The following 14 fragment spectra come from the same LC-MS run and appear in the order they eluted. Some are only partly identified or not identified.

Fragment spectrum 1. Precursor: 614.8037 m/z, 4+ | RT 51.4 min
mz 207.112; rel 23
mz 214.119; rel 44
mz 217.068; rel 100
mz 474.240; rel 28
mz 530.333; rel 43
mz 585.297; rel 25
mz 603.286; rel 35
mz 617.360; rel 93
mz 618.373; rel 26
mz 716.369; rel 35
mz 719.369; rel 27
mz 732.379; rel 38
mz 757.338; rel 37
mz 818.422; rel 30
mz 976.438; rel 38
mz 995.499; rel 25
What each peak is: 530.333 = y_5, 617.360 = y_6 +S, 732.379 = y_7 +D, 757.338 = b_7
Match: GDIAERDGKVYYLDEDSGQVVK (about even)

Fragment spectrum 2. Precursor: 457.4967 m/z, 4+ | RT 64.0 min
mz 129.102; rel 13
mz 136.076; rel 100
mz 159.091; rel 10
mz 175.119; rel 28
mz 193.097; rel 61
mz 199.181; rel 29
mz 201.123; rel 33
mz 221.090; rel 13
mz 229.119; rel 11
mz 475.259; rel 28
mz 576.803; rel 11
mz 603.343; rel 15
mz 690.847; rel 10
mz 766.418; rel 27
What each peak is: 175.119 = y_1 +R, 475.259 = y_4 +GKD, 159.091 = y_4(3+), 603.343 = y_5 +K, 766.418 = y_6 +Y, 576.803 = y_10(2+), 690.847 = y_12(2+) +DL, 221.090 = b_2 +GY, 193.097 = a_2, 201.123 = internal-ID-CO, 229.119 = internal-ID, 136.076 = immonium Y
Match: GYLIDLDGTIYKGKDR (highly likely)
Explained intensity: 89% | Bonds covered: 7 of 15 | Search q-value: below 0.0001

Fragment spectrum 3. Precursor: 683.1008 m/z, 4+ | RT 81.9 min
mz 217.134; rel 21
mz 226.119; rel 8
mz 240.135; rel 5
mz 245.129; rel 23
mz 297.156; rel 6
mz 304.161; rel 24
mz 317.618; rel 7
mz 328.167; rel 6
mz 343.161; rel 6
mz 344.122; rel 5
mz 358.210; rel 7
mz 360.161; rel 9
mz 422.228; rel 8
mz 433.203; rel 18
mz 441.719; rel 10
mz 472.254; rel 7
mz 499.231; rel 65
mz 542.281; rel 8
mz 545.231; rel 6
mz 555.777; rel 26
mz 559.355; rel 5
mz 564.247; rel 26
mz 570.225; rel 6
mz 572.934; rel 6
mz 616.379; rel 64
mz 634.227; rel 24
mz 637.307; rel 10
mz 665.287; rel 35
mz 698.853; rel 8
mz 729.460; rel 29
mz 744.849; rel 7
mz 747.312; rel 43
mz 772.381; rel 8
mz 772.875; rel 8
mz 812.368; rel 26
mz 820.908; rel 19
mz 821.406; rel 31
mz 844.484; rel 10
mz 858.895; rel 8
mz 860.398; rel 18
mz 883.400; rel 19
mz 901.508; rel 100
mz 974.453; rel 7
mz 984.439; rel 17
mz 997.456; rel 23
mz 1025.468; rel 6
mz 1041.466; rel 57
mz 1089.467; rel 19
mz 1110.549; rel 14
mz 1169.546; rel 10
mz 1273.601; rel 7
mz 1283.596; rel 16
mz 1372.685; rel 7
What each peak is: 559.355 = y_5, 616.379 = y_6 +G, 729.460 = y_7 +I, 844.484 = y_8 +D, 901.508 = y_9 +G, 422.228 = b_4, 441.719 = b_8(2+), 997.456 = b_9 +D, 499.231 = b_9(2+), 1110.549 = b_10 +I, 555.777 = b_10(2+), 1273.601 = b_11 +Y, 637.307 = b_11(2+), 1372.685 = b_12 +V, 433.203 = b_8-NH3(2+), 343.161 = internal-GIGD, 344.122 = internal-DGNG
Match: RAGHFNAQDIYVDGNGIGDIGTAVLR (highly likely)
Explained intensity: 42% | Bonds covered: 11 of 25 | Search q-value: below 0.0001
Probable second peptide in the scan: M(ox)YAHDILNDPFLNKGTAFTMEER, 4+, precursor 683.07. Ions: 304.161 = y_2, 564.247 = y_4, 634.227 = b_5, 665.287 = y_5, 747.312 = b_6, 860.398 = b_7, 883.400 = y_7, 984.439 = y_8, 1041.466 = y_9, 1089.467 = b_9, 1283.596 = y_11

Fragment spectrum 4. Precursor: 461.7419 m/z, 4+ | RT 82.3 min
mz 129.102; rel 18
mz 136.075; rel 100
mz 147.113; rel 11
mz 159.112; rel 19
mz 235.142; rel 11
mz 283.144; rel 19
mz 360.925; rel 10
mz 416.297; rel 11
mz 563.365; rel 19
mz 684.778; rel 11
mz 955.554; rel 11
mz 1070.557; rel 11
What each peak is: 416.297 = y_3 +LKR, 563.365 = y_4 +F, 955.554 = y_8, 1070.557 = y_9 +D, 283.144 = a_2, 136.075 = immonium Y
Match: FYVNLHDGSTFFLKR (highly likely)
Explained intensity: 68% | Bonds covered: 4 of 14 | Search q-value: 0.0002

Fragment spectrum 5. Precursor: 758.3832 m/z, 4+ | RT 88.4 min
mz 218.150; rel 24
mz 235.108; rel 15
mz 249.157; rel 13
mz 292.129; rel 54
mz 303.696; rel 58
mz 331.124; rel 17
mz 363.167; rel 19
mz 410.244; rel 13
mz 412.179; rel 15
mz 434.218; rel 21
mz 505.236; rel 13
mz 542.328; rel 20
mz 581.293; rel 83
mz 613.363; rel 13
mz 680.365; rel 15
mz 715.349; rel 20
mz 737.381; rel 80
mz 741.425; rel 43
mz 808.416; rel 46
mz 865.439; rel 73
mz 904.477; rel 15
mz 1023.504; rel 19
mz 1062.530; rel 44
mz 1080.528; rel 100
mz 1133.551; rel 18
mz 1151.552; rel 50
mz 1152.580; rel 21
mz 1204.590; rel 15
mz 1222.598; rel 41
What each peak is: 218.150 = y_2 +AK, 434.218 = y_4 +SE, 581.293 = y_5 +F, 680.365 = y_6 +V, 737.381 = y_7 +G, 808.416 = y_8 +A, 865.439 = y_9 +G, 1023.504 = y_11 +GT, 1080.528 = y_12 +G, 1151.552 = y_13 +A, 1222.598 = y_14 +A, 542.328 = b_6, 613.363 = b_7 +A, 741.425 = b_8 +Q, 904.477 = b_9 +Y, 1062.530 = y_12-H2O, 1133.551 = y_13-H2O, 1204.590 = y_14-H2O, 235.108 = internal-YA, 292.129 = internal-QY, 331.124 = internal-SGAD, 363.167 = internal-AQY
Match: GKTIAAAQYASGADVIYQAAGGTGAGVFSEAK (highly likely)
Explained intensity: 84% | Bonds covered: 15 of 31 | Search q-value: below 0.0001

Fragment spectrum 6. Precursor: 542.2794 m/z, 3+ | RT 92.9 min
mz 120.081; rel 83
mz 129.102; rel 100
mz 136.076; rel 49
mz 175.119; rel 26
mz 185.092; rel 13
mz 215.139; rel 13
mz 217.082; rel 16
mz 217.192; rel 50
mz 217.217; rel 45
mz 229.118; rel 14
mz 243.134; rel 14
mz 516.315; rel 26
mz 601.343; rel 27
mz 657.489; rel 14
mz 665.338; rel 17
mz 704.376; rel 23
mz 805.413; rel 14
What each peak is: 175.119 = y_1 +R, 516.315 = y_4 +IVE, 704.376 = y_6 +GM, 217.082 = b_2 +SE, 136.076 = immonium Y
Match: SEYVIEVTGMIVER (highly likely)
Explained intensity: 26% | Bonds covered: 4 of 13 | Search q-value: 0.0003

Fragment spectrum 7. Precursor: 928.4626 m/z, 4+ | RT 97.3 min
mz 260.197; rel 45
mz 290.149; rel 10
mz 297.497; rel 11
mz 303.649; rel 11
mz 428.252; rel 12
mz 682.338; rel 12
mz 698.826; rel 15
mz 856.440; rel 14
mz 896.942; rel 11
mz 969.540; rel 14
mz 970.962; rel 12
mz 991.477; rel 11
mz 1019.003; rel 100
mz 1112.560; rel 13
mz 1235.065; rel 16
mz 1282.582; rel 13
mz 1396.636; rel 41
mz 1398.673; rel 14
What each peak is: 260.197 = y_2 +LK, 682.338 = y_6, 896.942 = y_17(2+), 1019.003 = y_19(2+) +PF, 856.440 = b_8, 969.540 = b_9 +I
Match: LANSKQDVIYNELWPFGTSALGNRPQESYGDLK (about even)

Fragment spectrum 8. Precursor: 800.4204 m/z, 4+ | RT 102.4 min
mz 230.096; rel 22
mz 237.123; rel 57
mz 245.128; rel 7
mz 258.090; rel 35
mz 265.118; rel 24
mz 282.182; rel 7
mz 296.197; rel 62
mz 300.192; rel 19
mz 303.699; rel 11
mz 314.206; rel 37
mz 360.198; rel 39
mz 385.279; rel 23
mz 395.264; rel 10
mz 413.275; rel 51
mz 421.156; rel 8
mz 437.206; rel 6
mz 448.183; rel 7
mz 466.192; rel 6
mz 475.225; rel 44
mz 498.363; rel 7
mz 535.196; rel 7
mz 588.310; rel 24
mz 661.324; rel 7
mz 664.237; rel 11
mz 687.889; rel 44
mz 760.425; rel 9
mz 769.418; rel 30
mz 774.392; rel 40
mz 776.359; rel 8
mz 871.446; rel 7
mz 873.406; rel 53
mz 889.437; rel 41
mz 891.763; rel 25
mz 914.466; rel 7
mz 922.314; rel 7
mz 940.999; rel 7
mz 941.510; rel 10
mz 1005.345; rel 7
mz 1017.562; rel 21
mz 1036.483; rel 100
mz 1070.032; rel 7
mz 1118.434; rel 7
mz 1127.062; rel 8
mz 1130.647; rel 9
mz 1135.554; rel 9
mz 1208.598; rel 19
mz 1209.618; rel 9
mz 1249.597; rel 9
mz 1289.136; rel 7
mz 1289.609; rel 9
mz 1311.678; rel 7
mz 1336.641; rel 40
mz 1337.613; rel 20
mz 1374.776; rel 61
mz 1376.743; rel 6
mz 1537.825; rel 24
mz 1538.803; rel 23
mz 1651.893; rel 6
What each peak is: 760.425 = y_6, 1017.562 = y_8 +KE, 1130.647 = y_9 +L, 1374.776 = y_11 +PF, 687.889 = y_11(2+), 1537.825 = y_12 +Y, 769.418 = y_12(2+), 940.999 = y_15(2+) +ETI, 1070.032 = y_17(2+) +EE, 1127.062 = y_18(2+) +N, 1208.598 = y_19(2+) +Y, 891.763 = y_21(3+) +PC(cam), 314.206 = b_3 +LSI, 413.275 = b_4 +V, 871.446 = y_7-H2O, 296.197 = b_3-H2O, 395.264 = b_4-H2O, 385.279 = a_4, 282.182 = internal-SIV-H2O, 300.192 = internal-SIV, 535.196 = internal-PC(cam)YN, 664.237 = internal-PC(cam)YNE, 941.510 = y_15(2+) isotope
Match: LSIVIPC(cam)YNEEETIYPFLKETQKVER (highly likely)
Explained intensity: 41% | Bonds covered: 12 of 25 | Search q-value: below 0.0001

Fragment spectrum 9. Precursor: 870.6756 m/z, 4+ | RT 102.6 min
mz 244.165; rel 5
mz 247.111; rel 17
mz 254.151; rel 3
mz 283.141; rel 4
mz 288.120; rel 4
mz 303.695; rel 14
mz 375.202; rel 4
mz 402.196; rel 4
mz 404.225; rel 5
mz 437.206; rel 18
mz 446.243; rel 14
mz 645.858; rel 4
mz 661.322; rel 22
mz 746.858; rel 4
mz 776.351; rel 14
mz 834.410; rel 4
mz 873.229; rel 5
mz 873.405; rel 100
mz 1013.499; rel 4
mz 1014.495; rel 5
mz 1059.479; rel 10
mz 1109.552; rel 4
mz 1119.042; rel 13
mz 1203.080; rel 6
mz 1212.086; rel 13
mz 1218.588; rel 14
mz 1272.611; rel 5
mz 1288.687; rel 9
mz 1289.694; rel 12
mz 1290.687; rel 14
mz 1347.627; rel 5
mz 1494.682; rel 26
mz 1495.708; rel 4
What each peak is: 404.225 = y_3 +TQR, 661.322 = y_5 +QE, 776.351 = y_6 +D, 873.405 = y_7 +P, 437.206 = y_7(2+), 1059.479 = y_8 +W, 283.141 = b_3-NH3, 1109.552 = b_19-NH3(2+)
Match: NGKTWTQSTEKDFRPLLMTWWPDQETQR (about even)

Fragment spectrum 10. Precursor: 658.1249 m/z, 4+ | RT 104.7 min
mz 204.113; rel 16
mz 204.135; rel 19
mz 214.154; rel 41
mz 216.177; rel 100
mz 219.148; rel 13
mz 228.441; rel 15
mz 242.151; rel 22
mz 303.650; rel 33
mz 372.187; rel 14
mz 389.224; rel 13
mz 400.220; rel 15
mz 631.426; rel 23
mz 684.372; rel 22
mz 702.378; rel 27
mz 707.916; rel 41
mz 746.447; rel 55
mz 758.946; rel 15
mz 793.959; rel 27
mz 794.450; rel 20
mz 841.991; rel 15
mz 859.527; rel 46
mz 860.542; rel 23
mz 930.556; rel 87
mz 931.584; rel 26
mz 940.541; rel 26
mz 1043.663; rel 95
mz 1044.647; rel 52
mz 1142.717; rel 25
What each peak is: 631.426 = y_5, 746.447 = y_6 +D, 859.527 = y_7 +I, 930.556 = y_8 +A, 1043.663 = y_9 +L, 1142.717 = y_10 +V, 707.916 = y_14(2+), 793.959 = y_16(2+) +AT, 242.151 = b_2 +QI, 389.224 = b_3 +F, 702.378 = b_6 +VVD, 841.991 = y_17-NH3(2+), 372.187 = b_3-NH3, 684.372 = b_6-H2O, 214.154 = a_2
Match: QIFVVDPMLATGGSAVLAIDSLKKR (highly likely)
Explained intensity: 60% | Bonds covered: 11 of 24 | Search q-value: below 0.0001

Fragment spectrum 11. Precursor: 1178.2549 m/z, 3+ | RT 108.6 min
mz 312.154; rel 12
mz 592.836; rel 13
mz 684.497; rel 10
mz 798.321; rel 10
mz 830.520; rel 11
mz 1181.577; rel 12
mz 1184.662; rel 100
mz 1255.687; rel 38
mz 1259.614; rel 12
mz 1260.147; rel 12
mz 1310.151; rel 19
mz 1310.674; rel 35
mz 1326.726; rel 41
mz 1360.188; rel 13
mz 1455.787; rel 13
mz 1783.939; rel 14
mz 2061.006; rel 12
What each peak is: 830.520 = y_7, 1184.662 = y_10 +PQE, 592.836 = y_10(2+), 1255.687 = y_11 +A, 1326.726 = y_12 +A, 1455.787 = y_13 +E, 1783.939 = y_16 +TNL, 2061.006 = y_18 +NY, 1181.577 = y_21(2+) +SVD, 1259.614 = y_23(2+) +GV, 1310.151 = y_24(2+) +T, 312.154 = b_3-H2O, 798.321 = b_8-NH3
Match: ITDANGNEVTGVSVDNYTNLEAAPQEIRDVLSK (highly likely)
Explained intensity: 82% | Bonds covered: 10 of 32 | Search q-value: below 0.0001

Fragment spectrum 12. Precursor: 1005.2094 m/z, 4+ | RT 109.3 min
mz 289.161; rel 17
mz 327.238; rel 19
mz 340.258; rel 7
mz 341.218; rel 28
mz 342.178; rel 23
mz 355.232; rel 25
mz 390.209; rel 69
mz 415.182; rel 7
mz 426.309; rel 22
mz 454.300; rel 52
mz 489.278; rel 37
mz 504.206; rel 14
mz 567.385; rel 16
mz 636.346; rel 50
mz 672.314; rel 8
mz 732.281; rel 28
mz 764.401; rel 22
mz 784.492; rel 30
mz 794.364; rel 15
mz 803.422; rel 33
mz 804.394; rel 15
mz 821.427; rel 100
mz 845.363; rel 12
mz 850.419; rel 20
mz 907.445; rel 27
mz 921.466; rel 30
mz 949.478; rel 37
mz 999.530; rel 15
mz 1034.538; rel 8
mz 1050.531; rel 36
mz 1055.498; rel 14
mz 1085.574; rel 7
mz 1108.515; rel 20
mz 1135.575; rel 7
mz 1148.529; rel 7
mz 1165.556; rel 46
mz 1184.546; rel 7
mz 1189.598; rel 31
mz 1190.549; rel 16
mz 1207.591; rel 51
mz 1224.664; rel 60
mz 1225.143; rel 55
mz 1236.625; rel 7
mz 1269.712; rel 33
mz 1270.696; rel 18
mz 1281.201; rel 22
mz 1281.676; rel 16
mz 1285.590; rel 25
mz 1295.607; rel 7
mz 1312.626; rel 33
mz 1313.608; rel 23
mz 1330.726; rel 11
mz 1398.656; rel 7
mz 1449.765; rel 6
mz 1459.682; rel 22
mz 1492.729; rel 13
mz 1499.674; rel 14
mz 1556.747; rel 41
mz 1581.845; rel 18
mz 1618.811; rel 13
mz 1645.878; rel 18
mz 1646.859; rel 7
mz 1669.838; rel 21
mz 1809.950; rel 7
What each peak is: 289.161 = y_2 +NR, 390.209 = y_3 +T, 489.278 = y_4 +V, 636.346 = y_5 +F, 764.401 = y_6 +Q, 821.427 = y_7 +G, 949.478 = y_8 +Q, 1050.531 = y_9 +T, 1165.556 = y_10 +D, 1312.626 = y_11 +F, 1459.682 = y_12 +F, 794.364 = b_7, 907.445 = b_8 +I, 1108.515 = b_11 +GGS, 1207.591 = b_12 +V, 803.422 = y_7-H2O, 804.394 = y_7-NH3, 1148.529 = y_10-NH3, 1295.607 = y_11-NH3, 1189.598 = b_12-H2O, 1190.549 = b_12-NH3, 415.182 = internal-EIDG
Match: AKSEYSQIGGSVPDDGFAEIDGDGYFFDTQGQFVTNR (highly likely)
Explained intensity: 46% | Bonds covered: 15 of 36 | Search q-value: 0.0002
Probable second peptide in the scan: VNQIGTLTETFEAIEM(ox)AK, 2+, precursor 1006.01. Ions: 342.178 = b_3, 1055.498 = y_9, 1184.546 = y_10, 1285.590 = y_11, 1556.747 = y_14, 1669.838 = y_15

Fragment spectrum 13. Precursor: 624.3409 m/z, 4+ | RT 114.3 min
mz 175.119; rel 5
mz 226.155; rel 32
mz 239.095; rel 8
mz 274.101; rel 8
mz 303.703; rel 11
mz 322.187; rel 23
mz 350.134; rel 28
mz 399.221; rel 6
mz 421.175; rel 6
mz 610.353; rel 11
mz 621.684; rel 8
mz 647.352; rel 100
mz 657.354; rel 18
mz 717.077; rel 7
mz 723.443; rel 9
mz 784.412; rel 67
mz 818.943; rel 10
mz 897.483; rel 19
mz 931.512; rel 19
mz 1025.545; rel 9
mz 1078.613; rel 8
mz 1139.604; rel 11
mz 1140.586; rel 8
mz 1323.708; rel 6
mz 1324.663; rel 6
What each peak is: 175.119 = y_1 +R, 322.187 = y_2 +F, 647.352 = y_5 +PVE, 784.412 = y_6 +H, 897.483 = y_7 +I, 1025.545 = y_8 +Q, 1139.604 = y_9 +N, 1323.708 = y_11 +AI, 818.943 = y_14(2+) +LEA, 931.512 = y_16(2+) +PK, 226.155 = internal-PK, 274.101 = internal-ASD, 350.134 = internal-SDF, 610.353 = internal-PKLEAA
Match: VASDFLPKLEAAINQIHPVEFR (highly likely)
Explained intensity: 78% | Bonds covered: 10 of 21 | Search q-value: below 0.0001

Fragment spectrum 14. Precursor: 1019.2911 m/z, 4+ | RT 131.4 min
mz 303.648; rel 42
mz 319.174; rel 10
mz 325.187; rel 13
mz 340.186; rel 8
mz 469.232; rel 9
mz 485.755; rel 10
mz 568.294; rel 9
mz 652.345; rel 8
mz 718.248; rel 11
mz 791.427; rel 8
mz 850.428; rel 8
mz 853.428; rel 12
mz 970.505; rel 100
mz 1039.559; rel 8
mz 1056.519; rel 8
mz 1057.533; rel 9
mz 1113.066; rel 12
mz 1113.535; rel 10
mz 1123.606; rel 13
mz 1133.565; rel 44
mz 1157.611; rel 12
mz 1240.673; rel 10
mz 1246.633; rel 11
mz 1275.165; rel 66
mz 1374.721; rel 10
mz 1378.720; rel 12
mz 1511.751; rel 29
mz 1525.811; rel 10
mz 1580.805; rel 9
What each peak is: 319.174 = y_3 +GSR, 970.505 = y_10, 485.755 = y_10(2+), 1133.565 = y_11 +Y, 1246.633 = y_12 +I, 1374.721 = y_13 +Q, 1511.751 = y_14 +H, 1056.519 = y_19(2+), 1113.066 = y_20(2+) +L, 1275.165 = y_24(2+), 850.428 = y_24(3+), 853.428 = b_8, 1123.606 = b_11 +KAA, 1525.811 = b_15, 325.187 = internal-PGAV, 340.186 = internal-PIE, 568.294 = internal-PIEEV
Match: DVAPIEEVKAAIAAFPGAVLEDDIKHQIYPQAANAVGSR (highly likely)
Explained intensity: 72% | Bonds covered: 11 of 38 | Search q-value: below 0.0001

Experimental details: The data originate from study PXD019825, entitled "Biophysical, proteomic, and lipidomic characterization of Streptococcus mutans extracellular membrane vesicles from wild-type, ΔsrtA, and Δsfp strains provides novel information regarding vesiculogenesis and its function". Source species: Streptococcus mutans serotype C. Experimental condition: material: cytoplasmic membrane; medium: Terleckyj defined medium; genotype: sfp deletion. Proteolytic enzyme: trypsin. What were the spectra measured on? Q Exactive HF.